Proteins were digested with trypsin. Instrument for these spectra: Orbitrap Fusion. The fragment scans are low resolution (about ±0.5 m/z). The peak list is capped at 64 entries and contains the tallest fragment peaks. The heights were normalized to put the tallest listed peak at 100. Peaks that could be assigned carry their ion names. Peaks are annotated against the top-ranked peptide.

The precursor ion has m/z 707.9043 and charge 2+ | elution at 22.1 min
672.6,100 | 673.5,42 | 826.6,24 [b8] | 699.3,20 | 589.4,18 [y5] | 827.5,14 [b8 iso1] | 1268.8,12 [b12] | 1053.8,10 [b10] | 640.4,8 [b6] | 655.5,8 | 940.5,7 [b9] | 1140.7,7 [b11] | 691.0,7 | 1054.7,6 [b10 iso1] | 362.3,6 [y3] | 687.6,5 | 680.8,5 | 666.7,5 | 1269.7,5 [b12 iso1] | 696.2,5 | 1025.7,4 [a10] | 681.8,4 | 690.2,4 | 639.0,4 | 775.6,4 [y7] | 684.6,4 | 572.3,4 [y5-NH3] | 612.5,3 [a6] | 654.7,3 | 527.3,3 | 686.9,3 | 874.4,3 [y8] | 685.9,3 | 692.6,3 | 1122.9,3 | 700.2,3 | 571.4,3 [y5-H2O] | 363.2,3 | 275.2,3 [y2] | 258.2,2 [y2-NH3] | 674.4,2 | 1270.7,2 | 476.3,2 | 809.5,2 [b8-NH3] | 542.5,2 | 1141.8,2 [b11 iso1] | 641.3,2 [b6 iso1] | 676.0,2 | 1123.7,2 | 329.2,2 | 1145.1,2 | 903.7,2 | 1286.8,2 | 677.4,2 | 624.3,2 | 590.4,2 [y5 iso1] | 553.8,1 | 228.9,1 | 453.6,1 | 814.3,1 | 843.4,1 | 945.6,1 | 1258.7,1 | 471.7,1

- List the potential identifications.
  RLVTAVADNLSQK 0.99

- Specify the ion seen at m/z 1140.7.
  mz=1140.7; ion=b11; description=the first 11 residues (RLVTAVADNLS), charge 1+